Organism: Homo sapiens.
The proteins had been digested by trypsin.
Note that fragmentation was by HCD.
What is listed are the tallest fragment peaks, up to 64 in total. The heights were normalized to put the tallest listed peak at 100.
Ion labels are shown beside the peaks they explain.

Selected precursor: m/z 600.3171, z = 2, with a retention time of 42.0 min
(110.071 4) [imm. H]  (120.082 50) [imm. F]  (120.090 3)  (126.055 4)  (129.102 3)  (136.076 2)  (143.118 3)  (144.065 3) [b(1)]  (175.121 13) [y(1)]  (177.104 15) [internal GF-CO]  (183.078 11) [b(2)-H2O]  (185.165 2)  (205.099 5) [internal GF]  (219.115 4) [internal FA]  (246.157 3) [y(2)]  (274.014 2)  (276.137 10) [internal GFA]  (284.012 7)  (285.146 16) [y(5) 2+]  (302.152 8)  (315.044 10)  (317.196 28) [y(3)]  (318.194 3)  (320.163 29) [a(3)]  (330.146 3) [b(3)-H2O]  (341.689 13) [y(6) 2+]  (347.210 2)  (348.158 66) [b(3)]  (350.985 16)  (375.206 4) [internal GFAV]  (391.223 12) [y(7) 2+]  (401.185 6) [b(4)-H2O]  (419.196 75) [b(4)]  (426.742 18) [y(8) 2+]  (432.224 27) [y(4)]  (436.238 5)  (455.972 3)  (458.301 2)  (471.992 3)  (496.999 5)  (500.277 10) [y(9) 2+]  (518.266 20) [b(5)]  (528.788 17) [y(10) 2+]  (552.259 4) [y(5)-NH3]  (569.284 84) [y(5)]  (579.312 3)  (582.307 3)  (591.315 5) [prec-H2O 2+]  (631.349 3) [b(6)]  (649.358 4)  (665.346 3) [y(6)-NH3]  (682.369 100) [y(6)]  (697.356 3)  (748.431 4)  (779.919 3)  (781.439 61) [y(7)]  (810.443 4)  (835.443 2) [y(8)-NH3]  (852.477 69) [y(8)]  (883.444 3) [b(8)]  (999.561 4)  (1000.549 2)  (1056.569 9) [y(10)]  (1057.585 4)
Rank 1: [Acetyl]-TGFAVIHDAAR
Confidence: 99%
Elemental formula: C53H82N16O16 | Calculated monoisotopic mass: 1198.6095 Da | Mass error: +8.5 ppm | Share of listed intensity explained: 87% | From protein: Cyclin-dependent kinase 4 inhibitor C (CDKN2C, P42773) | Position in protein: 69-79 | Taxon: Homo sapiens | Residues whose order the peaks leave open: none